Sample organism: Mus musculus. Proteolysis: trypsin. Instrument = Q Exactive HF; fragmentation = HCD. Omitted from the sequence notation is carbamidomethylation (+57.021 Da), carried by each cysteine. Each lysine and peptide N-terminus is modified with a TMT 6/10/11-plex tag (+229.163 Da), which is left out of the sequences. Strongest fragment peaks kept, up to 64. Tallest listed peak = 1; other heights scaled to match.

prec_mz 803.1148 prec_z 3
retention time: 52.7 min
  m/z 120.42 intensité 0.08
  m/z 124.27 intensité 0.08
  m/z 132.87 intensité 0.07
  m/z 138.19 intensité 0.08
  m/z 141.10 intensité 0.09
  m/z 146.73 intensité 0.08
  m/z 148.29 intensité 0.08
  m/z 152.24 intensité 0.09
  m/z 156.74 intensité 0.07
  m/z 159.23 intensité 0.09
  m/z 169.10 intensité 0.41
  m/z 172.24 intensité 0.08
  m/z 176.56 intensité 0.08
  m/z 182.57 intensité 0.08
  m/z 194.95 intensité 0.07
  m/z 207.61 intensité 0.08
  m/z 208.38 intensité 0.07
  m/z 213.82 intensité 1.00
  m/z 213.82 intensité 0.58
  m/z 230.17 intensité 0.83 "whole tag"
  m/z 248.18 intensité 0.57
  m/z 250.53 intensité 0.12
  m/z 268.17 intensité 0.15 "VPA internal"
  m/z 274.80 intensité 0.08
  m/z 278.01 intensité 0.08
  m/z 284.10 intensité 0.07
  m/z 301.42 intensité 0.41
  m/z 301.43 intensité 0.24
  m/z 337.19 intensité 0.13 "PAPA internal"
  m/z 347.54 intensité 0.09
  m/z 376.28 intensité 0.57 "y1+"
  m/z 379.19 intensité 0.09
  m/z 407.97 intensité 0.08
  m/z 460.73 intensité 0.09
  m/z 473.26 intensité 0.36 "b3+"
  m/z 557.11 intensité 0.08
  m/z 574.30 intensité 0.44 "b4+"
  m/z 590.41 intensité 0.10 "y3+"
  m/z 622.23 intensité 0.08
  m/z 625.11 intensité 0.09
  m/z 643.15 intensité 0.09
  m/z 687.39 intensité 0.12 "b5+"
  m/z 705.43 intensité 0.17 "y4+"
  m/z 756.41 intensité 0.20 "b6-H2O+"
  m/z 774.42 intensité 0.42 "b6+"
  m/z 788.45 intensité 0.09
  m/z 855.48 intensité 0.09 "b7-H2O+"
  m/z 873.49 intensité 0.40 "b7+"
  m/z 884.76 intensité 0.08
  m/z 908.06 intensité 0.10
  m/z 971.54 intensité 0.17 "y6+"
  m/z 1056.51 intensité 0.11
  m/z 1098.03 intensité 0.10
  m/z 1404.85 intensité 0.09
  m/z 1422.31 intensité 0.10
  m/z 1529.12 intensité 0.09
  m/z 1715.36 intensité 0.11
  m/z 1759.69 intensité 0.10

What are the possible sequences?
AGDTLSVPAPAVQHEDTIK (0.99)

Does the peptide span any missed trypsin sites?
Zero missed sites.

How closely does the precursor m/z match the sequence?
That is an error of +2.7 ppm, since the calculated m/z is 803.1126.

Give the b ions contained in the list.
b3, b4, b5, b6 and b7.

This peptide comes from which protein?
MICOS complex subunit Mic60 (Immt, Q8CAQ8), residues 151 to 169.